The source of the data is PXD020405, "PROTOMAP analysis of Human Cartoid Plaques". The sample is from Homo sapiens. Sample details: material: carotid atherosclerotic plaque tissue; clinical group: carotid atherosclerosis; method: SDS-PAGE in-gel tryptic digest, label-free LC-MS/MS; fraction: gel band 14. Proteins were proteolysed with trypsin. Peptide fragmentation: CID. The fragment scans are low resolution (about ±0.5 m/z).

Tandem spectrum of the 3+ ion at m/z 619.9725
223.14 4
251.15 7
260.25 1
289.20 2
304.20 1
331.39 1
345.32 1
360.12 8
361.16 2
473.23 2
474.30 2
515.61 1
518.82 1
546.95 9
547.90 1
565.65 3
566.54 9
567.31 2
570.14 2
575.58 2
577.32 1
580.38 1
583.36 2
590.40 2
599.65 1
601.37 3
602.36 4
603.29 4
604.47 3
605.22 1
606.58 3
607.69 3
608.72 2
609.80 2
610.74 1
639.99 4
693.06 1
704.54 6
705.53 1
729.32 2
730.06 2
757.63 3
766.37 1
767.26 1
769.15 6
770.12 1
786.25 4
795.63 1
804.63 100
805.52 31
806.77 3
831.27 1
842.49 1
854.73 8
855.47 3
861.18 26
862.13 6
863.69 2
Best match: HIAEEADRK[Acetyl]YEEVAR
Confidence: good, 85%
Calculated mass: 1856.9017 Da
Mass error: -3.2 ppm
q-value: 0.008
Measured neutral mass: 1856.896 Da
Ion assignments:
804.63  y13++
861.18  y14++
546.95  y8++ or b9++
251.15  b2
769.15  y12++
704.54  y11++
223.14  a2
639.99  y10++
757.63  b12++